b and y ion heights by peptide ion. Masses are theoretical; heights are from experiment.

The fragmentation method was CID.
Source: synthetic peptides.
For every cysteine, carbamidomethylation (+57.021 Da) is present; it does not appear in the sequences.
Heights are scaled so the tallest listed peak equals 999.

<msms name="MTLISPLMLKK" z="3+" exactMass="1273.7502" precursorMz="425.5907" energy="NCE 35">
<masses>138.108 147.113 233.095 260.170 275.208 346.180 365.238 388.292 408.754 459.264 465.296 519.332 521.838 546.296 564.830 572.362 632.416 643.348 729.469 756.432 816.501 887.473 929.585 1000.557 1042.669</masses>
<heights>1 9 112 8 4 13 22 35 84 10 128 34 602 5 8 999 5 8 20 5 38 1 7 1 1</heights>
<label>"y2++" "y1" "b2" "y4++" "y2" "b3" "y6++" "y3" "y7++" "b4" "y8++" "y4" "y9++" "b5" "b10++" "y10++" "y5" "b6" "y6" "b7" "y7" "b8" "y8" "b9" "y9"</label>
</msms>

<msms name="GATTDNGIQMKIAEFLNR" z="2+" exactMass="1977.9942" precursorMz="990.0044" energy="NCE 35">
<masses>289.162 331.161 402.246 446.188 549.314 559.269 560.231 561.310 617.253 625.340 651.330 678.357 710.392 730.337 749.394 767.414 789.385 824.927 858.395 862.478 875.451 925.975 961.494 1117.531 1121.614 1230.615 1249.672 1301.652 1362.756 1419.778 1430.694 1533.821 1577.763 1648.848 1690.847 1804.890 1850.943</masses>
<heights>19 20 101 214 442 196 88 23 61 28 39 258 78 68 735 999 54 82 100 567 209 619 103 62 332 230 474 94 101 145 135 159 44 37 28 55 13</heights>
<label>"y2" "b4" "y3" "b5" "y4" "b11++" "b6" "y9++" "b7" "y10++" "b13++" "y5" "y12++" "b8" "y6" "y13++" "b15++" "y14++" "b9" "y7" "y15++" "y16++" "y17++" "b11" "y9" "b12" "y10" "b13" "y11" "y12" "b14" "y13" "b15" "y14" "b16" "b17" "y16"</label>
</msms>

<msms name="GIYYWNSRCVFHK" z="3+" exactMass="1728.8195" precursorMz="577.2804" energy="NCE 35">
<masses>171.113 216.124 284.172 334.176 345.673 423.724 431.240 467.240 497.239 520.751 524.261 530.309 600.766 617.301 650.301 683.319 690.339 698.833 723.835 780.364 792.364 797.362 846.440 884.394 933.472 1040.495 1047.515 1200.526 1233.595 1299.594 1446.662</masses>
<heights>11 1 3 32 1 4 8 13 15 374 35 5 3 188 3 7 22 318 3 999 20 2 1 2 1 1 1 1 1 1 1</heights>
<label>"b2" "y3++" "y2" "b3" "y5++" "y6++" "y3" "y7++" "b4" "b8++" "y8++" "y4" "b9++" "y9++" "b10++" "b5" "y5" "y10++" "b11++" "y11++" "b12++" "b6" "y6" "b7" "y7" "b8" "y8" "b9" "y9" "b10" "b11"</label>
</msms>

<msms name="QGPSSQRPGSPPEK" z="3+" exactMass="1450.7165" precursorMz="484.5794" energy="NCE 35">
<masses>147.113 186.087 187.108 235.634 276.155 283.140 356.187 370.172 371.186 373.208 434.238 448.223 457.204 470.261 491.739 498.267 541.783 557.293 585.263 585.299 614.314 633.826 653.313 662.336 711.367 741.364 838.417 867.468 982.470 1082.559</masses>
<heights>19 31 4 4 5 10 259 7 23 25 288 18 11 56 1 751 999 27 228 228 43 776 84 114 694 2 1 1 1 1</heights>
<label>"y1" "b2" "y3++" "y4++" "y2" "b3" "y7++" "b4" "b7++" "y3" "y8++" "b9++" "b5" "y4" "b10++" "y9++" "y10++" "y5" "b6" "y11++" "y6" "y12++" "b13++" "y13++" "y7" "b7" "b8" "y8" "b10" "y10"</label>
</msms>

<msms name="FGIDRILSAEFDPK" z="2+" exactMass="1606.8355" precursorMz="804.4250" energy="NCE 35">
<masses>244.166 318.181 359.193 397.190 408.242 433.208 453.732 487.277 506.261 510.274 551.798 588.325 589.309 625.332 635.304 645.838 682.846 702.380 702.393 706.341 730.891 731.372 793.373 815.477 902.509 906.457 973.547 1019.541 1102.589 1175.642 1249.658 1290.669 1364.684 1403.753 1460.774 1461.737</masses>
<heights>153 1 5 1 1 4 1 2 29 2 4 31 16 1 11 4 5 14 14 10 7 5 24 31 11 10 23 10 95 7 30 2 999 1 2 3</heights>
<label>"y2" "b3" "y3" "y7++" "b7++" "b4" "y8++" "b9++" "y4" "y9++" "b10++" "y10++" "b5" "b11++" "y5" "y11++" "b12++" "y12++" "b6" "y6" "y13++" "b13++" "y7" "b7" "b8" "y8" "b9" "y9" "b10" "y10" "b11" "y11" "b12" "y12" "y13" "b13"</label>
</msms>

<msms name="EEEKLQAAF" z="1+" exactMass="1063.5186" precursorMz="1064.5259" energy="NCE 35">
<masses>388.135 436.219 516.230 549.303 629.314 677.398 757.373 806.441 828.410 899.447 935.483</masses>
<heights>39 11 101 25 254 124 343 218 562 999 32</heights>
<label>"b3" "y4" "b4" "y5" "b5" "y6" "b6" "y7" "b7" "b8" "y8"</label>
</msms>